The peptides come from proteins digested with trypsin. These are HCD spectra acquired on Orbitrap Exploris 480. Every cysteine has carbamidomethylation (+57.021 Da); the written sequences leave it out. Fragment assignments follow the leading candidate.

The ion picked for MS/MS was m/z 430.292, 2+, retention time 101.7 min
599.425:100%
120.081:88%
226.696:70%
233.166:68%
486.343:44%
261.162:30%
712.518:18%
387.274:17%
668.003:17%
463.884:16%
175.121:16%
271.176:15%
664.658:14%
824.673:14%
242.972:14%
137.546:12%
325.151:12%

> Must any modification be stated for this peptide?
The answer is no.

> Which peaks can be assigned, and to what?
Imm-F at 120.081, y(1) at 175.121, a(2) at 233.166, b(2) at 261.162, y(2)-NH3 at 271.176, y(3) at 387.274, y(4) at 486.343, y(5) at 599.425, y(6) at 712.518

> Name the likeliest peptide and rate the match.
FLLVVLR
Confidence in the match: 99%
Not ruled out: nothing close

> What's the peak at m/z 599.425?
Assignment for m/z 599.425: y(5), i.e. the last 5 residues (LVVLR), charge 1+.